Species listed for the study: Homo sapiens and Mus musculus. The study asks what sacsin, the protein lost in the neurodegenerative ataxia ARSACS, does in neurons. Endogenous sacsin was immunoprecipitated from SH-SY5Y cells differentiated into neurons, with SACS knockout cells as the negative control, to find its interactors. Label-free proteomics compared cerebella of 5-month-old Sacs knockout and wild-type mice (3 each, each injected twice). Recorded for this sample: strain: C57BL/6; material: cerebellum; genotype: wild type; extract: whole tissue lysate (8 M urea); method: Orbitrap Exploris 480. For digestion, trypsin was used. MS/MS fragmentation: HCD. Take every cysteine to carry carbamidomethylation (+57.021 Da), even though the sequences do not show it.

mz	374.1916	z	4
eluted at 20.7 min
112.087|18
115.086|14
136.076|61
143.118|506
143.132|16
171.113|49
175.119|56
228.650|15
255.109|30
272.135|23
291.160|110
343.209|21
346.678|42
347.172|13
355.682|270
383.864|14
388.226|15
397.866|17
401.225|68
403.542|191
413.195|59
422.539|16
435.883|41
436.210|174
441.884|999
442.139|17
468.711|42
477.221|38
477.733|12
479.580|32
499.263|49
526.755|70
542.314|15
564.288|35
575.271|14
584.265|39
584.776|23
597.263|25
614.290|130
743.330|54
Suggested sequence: GLDRVQDEYSRR [0.99]
PTMs: none
Elemental formula: C61H100N22O22
Calculated mass: 1492.7383 Da
Mass error: -0.6 ppm
Backbone bonds with an ion: 9 of 11
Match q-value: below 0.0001
Order not shown by the fragments: Y9-R11
Ions assigned: 112.087 imm R-NH3, 136.076 imm Y, 143.118 a2, 171.113 b2, 175.119 y1, 272.135 int DR, 291.160 y4++, 346.678 y5-H2O++, 347.172 y5-NH3++, 355.682 y5++, 401.225 y3-NH3, 403.542 y9+++, 413.195 y6++, 441.884 y10+++, 468.711 y7-NH3++, 477.221 y7++, 479.580 y11+++, 499.263 int DRVQ, 526.755 y8++, 564.288 y4-NH3